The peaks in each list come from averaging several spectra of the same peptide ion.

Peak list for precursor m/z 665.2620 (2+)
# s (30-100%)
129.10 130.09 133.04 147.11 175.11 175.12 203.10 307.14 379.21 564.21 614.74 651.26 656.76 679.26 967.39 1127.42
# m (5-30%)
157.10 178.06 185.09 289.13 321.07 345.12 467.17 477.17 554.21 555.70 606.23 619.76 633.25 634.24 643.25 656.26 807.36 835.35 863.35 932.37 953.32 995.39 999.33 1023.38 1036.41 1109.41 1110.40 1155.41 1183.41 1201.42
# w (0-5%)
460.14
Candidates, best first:
#1 TTC[Carbamidomethyl]C[Carbamidomethyl]RPSC[Carbamidomethyl]C[Carbamidomethyl]K (prob. 0.99)
Modifications: carbamidomethylation on C3, carbamidomethylation on C4, carbamidomethylation on C8 and carbamidomethylation on C9 | Elemental formula: C48H84N18O18S4 | Share of listed intensity explained: 84% | Backbone bonds with an ion: 9 of 9 | From protein: Keratin-associated protein 4-5 (KRTAP4-5, Q9BYR2) | Organism: Homo sapiens | Residues the ladder does not order: none
Explained peaks: 129.10 = y1-H2O, 130.09 = y1-NH3, 133.04 = C(cam) immonium, 147.11 = y1, 175.11 = a2, 185.09 = b2-H2O, 203.10 = b2, 289.13 = y2-H2O, 307.14 = y2, 321.07 = internal-C[Carbamidomethyl]C[Carbamidomethyl], 345.12 = b3-H2O, 467.17 = y3, 477.17 = internal-C[Carbamidomethyl]C[Carbamidomethyl]R, 554.21 = y4, 555.70 = y8-NH3^2, 564.21 = y8^2, 606.23 = y9-NH3^2, 614.74 = y9^2, 633.25 = y5-H2O, 651.26 = y5, 656.26 = p-H2O^2, 656.76 = p-H2O^2 iso1, 679.26 = b5, 807.36 = y6, 835.35 = a7, 863.35 = b7, 967.39 = y7, 995.39 = a8, 1023.38 = b8, 1109.41 = y8-H2O, 1110.40 = y8-NH3, 1127.42 = y8, 1155.41 = a9, 1183.41 = b9

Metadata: The biological source of the sample is Homo sapiens. The method of fragmentation was HCD.